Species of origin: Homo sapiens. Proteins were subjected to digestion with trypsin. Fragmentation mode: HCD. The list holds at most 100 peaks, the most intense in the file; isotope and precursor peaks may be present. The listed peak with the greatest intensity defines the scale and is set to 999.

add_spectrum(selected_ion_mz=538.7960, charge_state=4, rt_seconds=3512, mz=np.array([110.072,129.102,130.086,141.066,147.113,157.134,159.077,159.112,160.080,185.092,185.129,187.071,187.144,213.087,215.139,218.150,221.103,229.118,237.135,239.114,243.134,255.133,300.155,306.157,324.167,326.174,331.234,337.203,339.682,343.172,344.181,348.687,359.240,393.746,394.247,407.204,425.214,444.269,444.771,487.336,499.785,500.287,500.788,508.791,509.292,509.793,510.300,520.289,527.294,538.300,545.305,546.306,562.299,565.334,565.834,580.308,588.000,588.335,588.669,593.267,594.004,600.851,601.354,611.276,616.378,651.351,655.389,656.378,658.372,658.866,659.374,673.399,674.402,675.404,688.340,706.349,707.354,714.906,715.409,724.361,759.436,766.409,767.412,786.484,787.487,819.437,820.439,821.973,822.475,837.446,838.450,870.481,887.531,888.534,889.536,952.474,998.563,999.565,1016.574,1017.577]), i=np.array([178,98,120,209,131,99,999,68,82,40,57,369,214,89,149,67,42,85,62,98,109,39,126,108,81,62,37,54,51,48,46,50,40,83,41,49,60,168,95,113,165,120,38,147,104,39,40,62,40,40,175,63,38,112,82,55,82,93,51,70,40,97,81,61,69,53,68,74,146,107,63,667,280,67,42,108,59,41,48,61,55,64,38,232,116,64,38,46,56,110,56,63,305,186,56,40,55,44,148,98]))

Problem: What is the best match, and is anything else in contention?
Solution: DASVHTLLDALETLGERLAK
Chance of being right: 99%

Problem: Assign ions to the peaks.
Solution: 110.072: imm(H), 129.102: y(1)-H2O, 130.086: y(1)-NH3, 147.113: y(1), 157.134: int. AL-CO, 159.077: a(2), 160.080: a(2) isotope, 185.129: int. AL, 187.071: b(2), 187.144: int. TL-CO, 215.139: int. TL, 218.150: y(2), 221.103: int. HT-H2O, 229.118: int. LD, 237.135: int. VH, 239.114: int. HT, 243.134: int. LE, 300.155: int. LDA, 306.157: int. SVH-H2O, 324.167: int. SVH, 326.174: int. LET-H2O, 331.234: y(3), 337.203: y(6)^2+, 343.172: int. GER, 344.181: int. LET, 393.746: y(7)^2+, 394.247: y(7)^2+ isotope, 425.214: int. SVHT, 444.269: y(8)^2+, 444.771: y(8)^2+ isotope, 487.336: y(4), 499.785: y(9)-H2O^2+, 500.287: y(9)-H2O^2+ isotope, 500.788: y(9)-H2O^2+ 2nd isotope, 508.791: y(9)^2+, 509.292: y(9)^2+ isotope, 509.793: y(9)^2+ 2nd isotope, 565.334: y(10)^2+, 565.834: y(10)^2+ isotope, 593.267: b(6)-H2O, 594.004: y(16)^3+, 600.851: y(11)^2+, 601.354: y(11)^2+ isotope, 611.276: b(6), 616.378: y(5), 655.389: y(6)-H2O, 656.378: y(6)-NH3, 673.399: y(6), 674.402: y(6) isotope, 675.404: y(6) 2nd isotope, 706.349: b(7)-H2O, 707.354: b(7)-H2O isotope, 714.906: y(13)^2+, 715.409: y(13)^2+ isotope, 724.361: b(7), 786.484: y(7), 787.487: y(7) isotope, 819.437: b(8)-H2O, 820.439: b(8)-H2O isotope, 821.973: y(15)^2+, 822.475: y(15)^2+ isotope, 837.446: b(8), 838.450: b(8) isotope, 887.531: y(8), 888.534: y(8) isotope, 889.536: y(8) 2nd isotope, 952.474: b(9), 998.563: y(9)-H2O, 999.565: y(9)-H2O isotope, 1016.574: y(9), 1017.577: y(9) isotope

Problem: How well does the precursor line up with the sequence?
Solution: The theoretical m/z is 538.7957, which gives an error of +0.6 ppm.